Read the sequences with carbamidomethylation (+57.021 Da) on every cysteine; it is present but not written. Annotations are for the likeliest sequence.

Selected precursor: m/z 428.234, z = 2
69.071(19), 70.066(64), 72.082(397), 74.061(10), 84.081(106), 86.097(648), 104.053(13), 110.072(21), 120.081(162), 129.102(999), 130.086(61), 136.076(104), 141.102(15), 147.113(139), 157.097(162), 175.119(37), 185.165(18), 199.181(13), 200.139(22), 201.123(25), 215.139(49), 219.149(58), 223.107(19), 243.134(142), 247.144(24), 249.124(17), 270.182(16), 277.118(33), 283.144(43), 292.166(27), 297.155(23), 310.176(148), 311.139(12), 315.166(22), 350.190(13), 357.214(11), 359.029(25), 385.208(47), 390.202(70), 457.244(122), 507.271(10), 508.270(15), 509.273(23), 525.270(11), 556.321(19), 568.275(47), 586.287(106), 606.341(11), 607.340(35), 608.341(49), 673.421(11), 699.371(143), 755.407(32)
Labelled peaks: 147.113 -> y1 | 310.176 -> y2 | 457.244 -> y3 | 586.287 -> y4 | 699.371 -> y5 | 350.190 -> y5++ | 157.097 -> b2 | 270.182 -> b3 | 130.086 -> y1-NH3 | 292.166 -> y2-H2O | 568.275 -> y4-H2O | 129.102 -> a2 | 215.139 -> internal-IE-CO | 243.134 -> internal-IE | 249.124 -> internal-EF-CO | 277.118 -> internal-EF | 283.144 -> internal-FY-CO | 311.139 -> internal-FY | 390.202 -> internal-IEF | 72.082 -> imm. V | 84.081 -> imm. K-NH3 | 86.097 -> imm. L/I | 120.081 -> imm. F | 136.076 -> imm. Y
Best candidate: GVIEFYK, 99%
Matched intensity: 84%
Backbone bonds with an ion: 5 of 6
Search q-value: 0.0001
Protein match: Cysteine desulfurase IscS (iscS, Q1D2G6)
Location: 88-94
Protein's organism: Myxococcus xanthus

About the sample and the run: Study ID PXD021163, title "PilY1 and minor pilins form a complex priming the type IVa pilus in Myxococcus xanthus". The biological material was derived from Myxococcus xanthus DK 1622. Sample conditions: strain: DK1622 derivative. Protein digestion was performed with trypsin. The data come from Q Exactive.